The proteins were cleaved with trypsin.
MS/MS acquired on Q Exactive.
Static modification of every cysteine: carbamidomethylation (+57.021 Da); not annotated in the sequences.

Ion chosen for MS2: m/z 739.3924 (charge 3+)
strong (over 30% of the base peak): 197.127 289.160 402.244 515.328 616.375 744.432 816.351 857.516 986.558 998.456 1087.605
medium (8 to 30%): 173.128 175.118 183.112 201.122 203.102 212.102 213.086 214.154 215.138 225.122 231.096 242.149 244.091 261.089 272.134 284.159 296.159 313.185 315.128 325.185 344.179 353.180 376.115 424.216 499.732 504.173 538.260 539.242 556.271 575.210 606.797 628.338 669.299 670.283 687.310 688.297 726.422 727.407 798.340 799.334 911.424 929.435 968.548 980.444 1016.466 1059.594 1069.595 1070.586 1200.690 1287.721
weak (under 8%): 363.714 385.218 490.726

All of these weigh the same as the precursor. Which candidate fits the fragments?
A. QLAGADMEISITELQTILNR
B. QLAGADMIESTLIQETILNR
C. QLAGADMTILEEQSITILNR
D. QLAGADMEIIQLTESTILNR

Option: A; peptide: QLAGADMEISITELQTILNR. Count the b and y ions that match: 18 for A, 14 for B, 9 for C and 12 for D.

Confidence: confident
Explained peaks:
ion	m/z
y1	175.118
y2	289.160
y3	402.244
y4	515.328
y5	616.375
y6	744.432
y7	857.516
y8	986.558
y9	1087.605
y10	1200.690
y11	1287.721
b2	242.149
b3	313.185
b6	556.271
b7	687.310
b8	816.351
b9	929.435
b10	1016.466
y2-NH3	272.134
y3-NH3	385.218
y6-H2O	726.422
y6-NH3	727.407
y6-H2O 2+	363.714
y8-H2O	968.548
y9-H2O	1069.595
y9-NH3	1070.586
b2-NH3	225.122
b3-NH3	296.159
b4-NH3	353.180
b5-NH3	424.216
b6-H2O	538.260
b6-NH3	539.242
b7-H2O	669.299
b7-NH3	670.283
b8-H2O	798.340
b9-H2O	911.424
b10-H2O	998.456
a2	214.154
internal IS-CO	173.128
internal IS-H2O	183.112
internal IT-H2O	197.127
internal IS	201.122
internal TE-CO	203.102
internal TE-H2O	213.086
internal IT	215.138
internal TE	231.096
internal GAD	244.091
internal ME	261.089
internal AGAD	315.128
internal ITE	344.179
internal DME	376.115